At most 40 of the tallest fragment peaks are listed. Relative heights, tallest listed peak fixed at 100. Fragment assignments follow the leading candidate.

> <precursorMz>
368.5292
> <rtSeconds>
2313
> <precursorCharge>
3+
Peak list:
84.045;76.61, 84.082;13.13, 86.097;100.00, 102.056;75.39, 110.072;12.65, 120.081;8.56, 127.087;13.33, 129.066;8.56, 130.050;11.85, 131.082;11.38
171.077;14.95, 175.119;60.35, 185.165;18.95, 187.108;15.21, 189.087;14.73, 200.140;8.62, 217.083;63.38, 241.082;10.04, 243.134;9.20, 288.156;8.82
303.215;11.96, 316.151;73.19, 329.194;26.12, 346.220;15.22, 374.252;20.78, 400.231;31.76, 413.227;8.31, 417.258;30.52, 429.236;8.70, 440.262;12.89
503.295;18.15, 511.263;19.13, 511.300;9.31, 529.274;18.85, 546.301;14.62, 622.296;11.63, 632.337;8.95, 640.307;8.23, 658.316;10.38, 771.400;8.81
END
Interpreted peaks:
y1 175.119
y2 346.220
y3 417.258
y4 546.301
b2 217.083
b3 316.151
b4 429.236
y2-17 329.194
y3-17 400.231
y4-17 529.274
y5-17 658.316
y6-17 771.400
a2 189.087
a3 288.156
int LE 243.134
immonium E-18 84.045
immonium L/I 86.097
immonium E 102.056
Likeliest peptide: TDVLEEAK(carb)R
Posterior probability: 0.90
Calculated monoisotopic mass: 1102.5619 Da
Precursor error: +3.5 ppm
Bonds covered: 7 of 8
Taxon: Methanococcus maripaludis
Neutral mass: 1102.566 Da

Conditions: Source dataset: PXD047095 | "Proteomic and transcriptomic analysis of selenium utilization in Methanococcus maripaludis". Sample organism: Methanococcus maripaludis. Experimental condition: strain: JJ (DSM 2067); genome: CP026606; material: cells; medium: McSe medium. Enzymatic digestion was performed using trypsin. Acquired on Q Exactive with HCD.